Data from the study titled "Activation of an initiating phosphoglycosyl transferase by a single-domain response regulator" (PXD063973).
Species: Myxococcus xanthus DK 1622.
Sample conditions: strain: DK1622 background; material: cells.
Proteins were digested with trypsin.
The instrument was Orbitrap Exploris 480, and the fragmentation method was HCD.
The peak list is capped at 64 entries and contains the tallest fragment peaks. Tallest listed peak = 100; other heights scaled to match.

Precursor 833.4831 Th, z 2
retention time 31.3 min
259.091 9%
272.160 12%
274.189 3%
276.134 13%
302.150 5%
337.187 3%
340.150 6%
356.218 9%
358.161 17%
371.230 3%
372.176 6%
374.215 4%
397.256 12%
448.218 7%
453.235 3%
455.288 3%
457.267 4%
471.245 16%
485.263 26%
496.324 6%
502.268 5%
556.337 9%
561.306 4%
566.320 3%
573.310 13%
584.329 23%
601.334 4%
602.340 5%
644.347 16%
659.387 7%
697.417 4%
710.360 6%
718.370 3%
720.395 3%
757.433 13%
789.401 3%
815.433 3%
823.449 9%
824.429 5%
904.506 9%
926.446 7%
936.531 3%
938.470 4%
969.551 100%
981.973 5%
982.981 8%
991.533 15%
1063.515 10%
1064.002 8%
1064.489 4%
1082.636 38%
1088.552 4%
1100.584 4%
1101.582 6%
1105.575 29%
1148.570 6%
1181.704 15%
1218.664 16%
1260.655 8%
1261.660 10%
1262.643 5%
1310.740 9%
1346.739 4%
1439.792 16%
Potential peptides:
1. LIEEVLPNVYVHLK - 99%
Modified residues: none; Calculated mass: 1664.9501 Da; Precursor mass error: +0.9 ppm; Explained intensity: 53%; Bond coverage: 8 of 13; Protein: Non-ribosomal peptide synthase (MXAN_4598, Q1D3K7); Observed mass: 1664.952 Da; Order taken from the database: P7-V9, H12-K14
Interpreted peaks:
mz,ion
397.256,y3 +HLK
496.324,y4 +V
659.387,y5 +Y
969.551,y8 +PNV
1082.636,y9 +L
1181.704,y10 +V
1310.740,y11 +E
1439.792,y12 +E
720.395,y12++
356.218,b3 +LIE
485.263,b4 +E
584.329,b5 +V
697.417,b6 +L
566.320,b5-H2O
457.267,a4
556.337,a5
259.091,int EE
340.150,int EEV-H2O
358.161,int EEV
372.176,int IEE
471.245,int IEEV
710.360,int PNVYVH
Probable co-eluting peptide: ATFQLNSFLAAQQAR (2+, m/z 833.44): y3 374.215, b4 448.218, b5 561.306, y5 573.310, y6 644.347, y7 757.433, y8 904.506, y9 991.533, y10 1105.575, y11 1218.664